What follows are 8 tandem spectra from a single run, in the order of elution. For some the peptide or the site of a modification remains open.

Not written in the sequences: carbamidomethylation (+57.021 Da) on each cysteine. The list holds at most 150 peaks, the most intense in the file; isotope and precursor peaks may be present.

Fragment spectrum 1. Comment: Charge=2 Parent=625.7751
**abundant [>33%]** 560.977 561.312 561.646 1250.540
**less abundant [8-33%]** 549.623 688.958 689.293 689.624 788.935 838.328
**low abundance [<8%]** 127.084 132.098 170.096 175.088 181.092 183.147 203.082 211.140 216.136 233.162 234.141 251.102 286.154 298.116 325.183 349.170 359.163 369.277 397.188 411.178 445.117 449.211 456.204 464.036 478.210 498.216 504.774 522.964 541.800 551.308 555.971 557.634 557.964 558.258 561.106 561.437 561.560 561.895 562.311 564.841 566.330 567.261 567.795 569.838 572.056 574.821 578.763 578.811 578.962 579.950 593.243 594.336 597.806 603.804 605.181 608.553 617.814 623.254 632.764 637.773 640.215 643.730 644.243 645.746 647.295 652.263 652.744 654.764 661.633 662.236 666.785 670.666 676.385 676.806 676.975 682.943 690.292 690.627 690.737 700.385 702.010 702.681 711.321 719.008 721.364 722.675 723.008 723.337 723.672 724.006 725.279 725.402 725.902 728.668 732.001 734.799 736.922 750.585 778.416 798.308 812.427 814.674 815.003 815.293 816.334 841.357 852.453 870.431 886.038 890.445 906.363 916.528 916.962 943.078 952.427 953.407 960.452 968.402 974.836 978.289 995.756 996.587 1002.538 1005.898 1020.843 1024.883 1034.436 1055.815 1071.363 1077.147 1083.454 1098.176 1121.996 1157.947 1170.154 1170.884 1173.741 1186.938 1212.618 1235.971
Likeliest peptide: AMPLNMDEDSK 90%
Explained peaks:
234.141  y2
349.170  y3
478.210  y4
593.243  y5
838.328  y7
203.082  b2
216.136  y2-H2O
175.088  a2

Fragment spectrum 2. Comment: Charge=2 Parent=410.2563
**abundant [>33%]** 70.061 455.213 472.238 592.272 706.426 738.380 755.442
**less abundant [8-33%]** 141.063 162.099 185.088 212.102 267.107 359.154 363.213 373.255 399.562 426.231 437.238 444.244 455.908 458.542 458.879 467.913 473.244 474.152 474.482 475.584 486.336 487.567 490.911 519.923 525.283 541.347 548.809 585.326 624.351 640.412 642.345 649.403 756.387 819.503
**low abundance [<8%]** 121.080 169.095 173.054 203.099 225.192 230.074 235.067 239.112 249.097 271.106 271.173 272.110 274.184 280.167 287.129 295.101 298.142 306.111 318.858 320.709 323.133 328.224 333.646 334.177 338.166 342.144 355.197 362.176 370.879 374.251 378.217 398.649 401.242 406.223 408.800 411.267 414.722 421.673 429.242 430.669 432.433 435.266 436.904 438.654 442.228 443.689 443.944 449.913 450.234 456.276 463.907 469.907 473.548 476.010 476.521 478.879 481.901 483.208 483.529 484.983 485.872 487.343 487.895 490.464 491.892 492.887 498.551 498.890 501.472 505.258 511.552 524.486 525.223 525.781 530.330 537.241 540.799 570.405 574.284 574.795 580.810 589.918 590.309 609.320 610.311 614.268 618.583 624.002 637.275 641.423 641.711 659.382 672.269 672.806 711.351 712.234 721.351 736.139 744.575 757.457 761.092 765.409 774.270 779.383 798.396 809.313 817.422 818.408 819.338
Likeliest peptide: LGYIVVR 90%
Explained peaks:
274.184  y2
373.255  y3
486.336  y4
649.403  y5
706.426  y6
334.177  b3
429.242  b4-H2O
819.503  prec
487.343  y4 isotope

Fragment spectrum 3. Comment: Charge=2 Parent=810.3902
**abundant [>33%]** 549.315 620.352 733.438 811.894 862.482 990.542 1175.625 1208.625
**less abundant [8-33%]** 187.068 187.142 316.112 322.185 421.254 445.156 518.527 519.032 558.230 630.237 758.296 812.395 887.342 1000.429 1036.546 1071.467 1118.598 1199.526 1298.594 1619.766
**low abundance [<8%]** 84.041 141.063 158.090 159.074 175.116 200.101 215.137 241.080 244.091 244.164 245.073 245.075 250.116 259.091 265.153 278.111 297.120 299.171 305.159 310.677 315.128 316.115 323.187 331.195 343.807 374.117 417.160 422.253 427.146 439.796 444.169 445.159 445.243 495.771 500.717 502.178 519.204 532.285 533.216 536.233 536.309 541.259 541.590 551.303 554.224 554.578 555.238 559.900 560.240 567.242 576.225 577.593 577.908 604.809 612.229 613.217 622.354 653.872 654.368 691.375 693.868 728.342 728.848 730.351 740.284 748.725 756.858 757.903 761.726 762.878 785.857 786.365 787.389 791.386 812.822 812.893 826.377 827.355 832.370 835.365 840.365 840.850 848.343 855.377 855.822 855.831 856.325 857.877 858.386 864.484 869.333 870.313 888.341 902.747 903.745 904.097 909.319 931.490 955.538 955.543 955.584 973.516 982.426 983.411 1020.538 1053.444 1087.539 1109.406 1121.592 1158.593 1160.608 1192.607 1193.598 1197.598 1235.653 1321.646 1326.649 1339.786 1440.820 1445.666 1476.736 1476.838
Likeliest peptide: ADEEGQQEIAQVFR 99%
Explained peaks:
175.116  y1
322.185  y2
421.254  y3
549.315  y4
620.352  y5
733.438  y6
862.482  y7
990.542  y8
495.771  y8²⁺
1118.598  y9
1175.625  y10
187.068  b2
316.115  b3
445.156  b4
502.178  b5
630.237  b6
758.296  b7
887.342  b8
1000.429  b9
1071.467  b10
1199.526  b11
1298.594  b12
1445.666  b13
158.090  y1-NH3
305.159  y2-NH3
532.285  y4-NH3
973.516  y8-NH3
1158.593  y10-NH3
427.146  b4-H2O
612.229  b6-H2O
613.217  b6-NH3
740.284  b7-H2O
869.333  b8-H2O
870.313  b8-NH3
982.426  b9-H2O
983.411  b9-NH3
1053.444  b10-H2O
159.074  a2
417.160  a4
1619.766  prec
241.080  int EE-H2O
259.091  int EE
297.120  int EGQ-H2O
299.171  int AQV
315.128  int EGQ
323.187  y2 isotope
888.341  b8 isotope

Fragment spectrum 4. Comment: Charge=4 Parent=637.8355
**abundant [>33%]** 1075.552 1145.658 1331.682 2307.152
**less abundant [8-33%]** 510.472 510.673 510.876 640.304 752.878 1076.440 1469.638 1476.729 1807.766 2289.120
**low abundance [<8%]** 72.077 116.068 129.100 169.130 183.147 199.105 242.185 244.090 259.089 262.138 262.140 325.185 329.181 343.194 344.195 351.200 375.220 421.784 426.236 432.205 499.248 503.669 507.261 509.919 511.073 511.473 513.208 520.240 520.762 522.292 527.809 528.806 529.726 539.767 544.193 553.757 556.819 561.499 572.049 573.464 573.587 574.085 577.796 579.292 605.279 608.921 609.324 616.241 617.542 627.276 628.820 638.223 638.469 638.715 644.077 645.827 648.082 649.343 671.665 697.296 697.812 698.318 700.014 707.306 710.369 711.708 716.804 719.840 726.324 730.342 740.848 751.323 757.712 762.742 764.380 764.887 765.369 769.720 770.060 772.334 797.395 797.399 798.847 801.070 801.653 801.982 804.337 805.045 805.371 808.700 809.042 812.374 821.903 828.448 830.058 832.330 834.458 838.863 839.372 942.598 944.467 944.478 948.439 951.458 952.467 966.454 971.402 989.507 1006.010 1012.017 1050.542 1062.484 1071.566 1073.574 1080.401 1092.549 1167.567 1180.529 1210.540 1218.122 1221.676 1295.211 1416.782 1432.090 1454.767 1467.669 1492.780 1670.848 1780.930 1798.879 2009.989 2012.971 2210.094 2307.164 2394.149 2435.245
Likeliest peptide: IKPISDDERPEKPVFSTSFLDK 90%
Explained peaks:
262.140  y2
375.220  y3
522.292  y4
609.324  y5
710.369  y6
797.399  y7
944.467  y8
2009.989  y17
2210.094  y19
2307.152  y20
769.720  y20³⁺
2435.245  y21
1218.122  y21²⁺
242.185  b2
2289.120  y20-H2O
770.060  y20³⁺ isotope

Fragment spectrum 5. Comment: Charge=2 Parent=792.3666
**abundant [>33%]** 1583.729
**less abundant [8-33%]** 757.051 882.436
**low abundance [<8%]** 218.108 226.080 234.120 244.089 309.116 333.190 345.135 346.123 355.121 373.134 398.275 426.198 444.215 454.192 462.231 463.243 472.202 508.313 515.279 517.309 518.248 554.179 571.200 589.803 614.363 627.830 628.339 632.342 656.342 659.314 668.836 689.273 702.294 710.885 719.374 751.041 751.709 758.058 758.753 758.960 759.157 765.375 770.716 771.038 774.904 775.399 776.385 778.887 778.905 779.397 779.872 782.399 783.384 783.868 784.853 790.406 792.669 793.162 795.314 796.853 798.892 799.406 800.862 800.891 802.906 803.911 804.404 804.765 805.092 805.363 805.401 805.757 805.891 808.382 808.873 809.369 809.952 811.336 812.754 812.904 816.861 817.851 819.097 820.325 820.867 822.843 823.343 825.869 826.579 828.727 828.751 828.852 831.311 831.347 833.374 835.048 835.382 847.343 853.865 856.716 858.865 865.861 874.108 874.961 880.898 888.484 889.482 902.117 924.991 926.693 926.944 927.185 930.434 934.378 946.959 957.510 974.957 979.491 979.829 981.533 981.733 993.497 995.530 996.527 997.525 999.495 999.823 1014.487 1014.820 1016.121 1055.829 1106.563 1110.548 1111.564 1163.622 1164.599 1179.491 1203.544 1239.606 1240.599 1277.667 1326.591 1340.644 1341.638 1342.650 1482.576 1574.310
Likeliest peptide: ENTEDLYSGIEWK 90%
Explained peaks:
333.190  y2
462.231  y3
632.342  y5
719.374  y6
882.436  y7
995.530  y8
1110.548  y9
1239.606  y10
1340.644  y11
244.089  b2
345.135  b3
702.294  b6
444.215  y3-H2O
226.080  b2-H2O
571.200  b5-H2O
847.343  b7-H2O
934.378  b8-H2O
783.868  prec-NH3²⁺
1583.729  prec
996.527  y8 isotope
997.525  y8 2nd isotope
1341.638  y11 isotope
1342.650  y11 2nd isotope

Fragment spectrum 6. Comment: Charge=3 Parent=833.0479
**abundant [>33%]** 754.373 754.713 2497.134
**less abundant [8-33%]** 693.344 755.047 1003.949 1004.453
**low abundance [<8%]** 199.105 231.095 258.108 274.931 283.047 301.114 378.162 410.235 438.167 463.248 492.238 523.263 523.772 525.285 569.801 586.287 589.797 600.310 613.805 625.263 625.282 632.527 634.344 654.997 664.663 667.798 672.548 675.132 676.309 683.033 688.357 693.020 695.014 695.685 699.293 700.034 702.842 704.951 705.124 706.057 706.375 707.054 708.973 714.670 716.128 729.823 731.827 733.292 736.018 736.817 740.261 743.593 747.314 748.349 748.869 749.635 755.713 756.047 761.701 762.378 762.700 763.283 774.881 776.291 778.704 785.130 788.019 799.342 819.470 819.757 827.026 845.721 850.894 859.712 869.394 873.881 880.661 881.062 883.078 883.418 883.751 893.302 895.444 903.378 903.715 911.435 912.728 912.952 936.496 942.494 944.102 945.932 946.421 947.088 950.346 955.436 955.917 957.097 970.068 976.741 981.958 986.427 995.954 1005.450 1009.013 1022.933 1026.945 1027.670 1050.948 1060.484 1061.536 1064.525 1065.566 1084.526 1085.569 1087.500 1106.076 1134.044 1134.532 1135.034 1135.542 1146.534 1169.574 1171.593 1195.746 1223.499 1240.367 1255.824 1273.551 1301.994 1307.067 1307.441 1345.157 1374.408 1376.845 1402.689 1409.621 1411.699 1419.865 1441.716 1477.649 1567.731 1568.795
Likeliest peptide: TEFIPYSEEKQEIDYDSFEK 60%
Explained peaks:
625.282  y5
903.378  y7
1273.551  y10
873.881  y14²⁺
955.436  y15²⁺
1003.949  y16²⁺
1060.484  y17²⁺
1134.044  y18²⁺
231.095  b2
378.162  b3
492.238  y4-H2O
946.421  y15-H2O²⁺
2497.134  prec
1004.453  y16²⁺ isotope

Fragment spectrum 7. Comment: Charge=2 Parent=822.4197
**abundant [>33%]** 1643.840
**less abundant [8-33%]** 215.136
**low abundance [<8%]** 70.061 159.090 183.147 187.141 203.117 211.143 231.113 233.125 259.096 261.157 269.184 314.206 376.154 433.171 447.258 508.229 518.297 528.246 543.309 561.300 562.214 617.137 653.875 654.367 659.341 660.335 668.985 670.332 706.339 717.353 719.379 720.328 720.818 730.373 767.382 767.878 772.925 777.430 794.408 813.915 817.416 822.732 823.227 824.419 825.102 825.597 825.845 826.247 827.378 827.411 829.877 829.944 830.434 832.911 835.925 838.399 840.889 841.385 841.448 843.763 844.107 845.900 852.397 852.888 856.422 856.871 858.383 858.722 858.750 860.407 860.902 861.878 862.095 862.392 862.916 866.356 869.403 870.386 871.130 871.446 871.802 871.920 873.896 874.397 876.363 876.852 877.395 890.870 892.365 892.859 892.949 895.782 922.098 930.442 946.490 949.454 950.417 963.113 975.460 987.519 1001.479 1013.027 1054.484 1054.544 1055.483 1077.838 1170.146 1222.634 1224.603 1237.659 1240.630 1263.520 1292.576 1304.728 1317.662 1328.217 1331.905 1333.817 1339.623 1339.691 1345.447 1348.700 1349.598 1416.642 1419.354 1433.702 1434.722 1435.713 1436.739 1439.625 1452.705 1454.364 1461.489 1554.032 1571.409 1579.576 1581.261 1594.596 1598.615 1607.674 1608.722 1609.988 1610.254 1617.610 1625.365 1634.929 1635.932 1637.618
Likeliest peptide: LPPNFEPVEMIETK 60%
Explained peaks:
946.490  y8
1433.702  y12
717.353  y12²⁺
211.143  b2
183.147  a2
813.915  prec-NH3²⁺
1643.840  prec

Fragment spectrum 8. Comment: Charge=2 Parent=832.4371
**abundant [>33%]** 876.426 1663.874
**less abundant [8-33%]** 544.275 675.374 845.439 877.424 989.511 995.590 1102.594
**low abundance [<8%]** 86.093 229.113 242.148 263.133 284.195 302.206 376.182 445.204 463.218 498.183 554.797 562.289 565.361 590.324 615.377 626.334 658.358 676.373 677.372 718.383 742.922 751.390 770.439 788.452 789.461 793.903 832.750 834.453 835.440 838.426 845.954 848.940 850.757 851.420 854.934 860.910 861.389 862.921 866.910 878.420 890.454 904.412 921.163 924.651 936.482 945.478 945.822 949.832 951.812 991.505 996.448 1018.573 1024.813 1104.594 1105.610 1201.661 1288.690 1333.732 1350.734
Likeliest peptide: DIFSVILPDDFNLR 90%
Explained peaks:
876.426  y7
989.511  y8
1102.594  y9
1201.661  y10
1288.690  y11
718.383  y12²⁺
376.182  b3
463.218  b4
562.289  b5
675.374  b6
788.452  b7
445.204  b4-H2O
544.275  b5-H2O
770.439  b7-H2O
1663.874  prec
676.373  b6 isotope
677.372  b6 2nd isotope
789.461  b7 isotope
877.424  y7 isotope
878.420  y7 2nd isotope

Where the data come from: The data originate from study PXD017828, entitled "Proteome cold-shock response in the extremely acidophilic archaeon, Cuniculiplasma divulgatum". Organism(s): Cuniculiplasma divulgatum. Recorded for this sample: strain: S5 (JCM 30642T); material: cells; medium: modified DSMZ medium 88. Cleavage enzyme: trypsin.